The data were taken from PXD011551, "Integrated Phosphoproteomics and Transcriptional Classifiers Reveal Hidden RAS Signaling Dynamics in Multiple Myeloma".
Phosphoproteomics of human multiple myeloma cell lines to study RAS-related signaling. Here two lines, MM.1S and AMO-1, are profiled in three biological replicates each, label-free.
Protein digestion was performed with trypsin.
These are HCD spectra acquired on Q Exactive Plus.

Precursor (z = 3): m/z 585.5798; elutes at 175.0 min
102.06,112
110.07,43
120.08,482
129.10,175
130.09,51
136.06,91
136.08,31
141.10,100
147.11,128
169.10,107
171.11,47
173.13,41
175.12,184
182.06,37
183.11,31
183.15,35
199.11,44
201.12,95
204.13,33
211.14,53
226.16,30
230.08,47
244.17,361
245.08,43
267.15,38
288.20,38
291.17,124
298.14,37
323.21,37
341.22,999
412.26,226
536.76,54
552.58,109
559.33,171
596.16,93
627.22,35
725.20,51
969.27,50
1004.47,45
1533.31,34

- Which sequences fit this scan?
  TPS[Phospho]DDEEDNLFAPPK
Chance of being right: 95%

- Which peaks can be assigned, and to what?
  y3 341.22, imm. F 120.08, y2 244.17, y4 412.26, y1-H2O 129.10, y5 559.33, y1 147.11, imm. E 102.06, int(AP) 169.10, int(AP-CO) 141.10, b5 596.16, y1-NH3 130.09, b6 725.20, b8 969.27, y3^2+ 171.11, int(DN) 230.08, b2 199.11, int(DE) 245.08, y3-H2O 323.21, b6-H3PO4 627.22, y2-H2O 226.16

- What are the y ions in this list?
  y1, y2, y3, y4 and y5.

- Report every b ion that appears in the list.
  b2, b5, b6 and b8.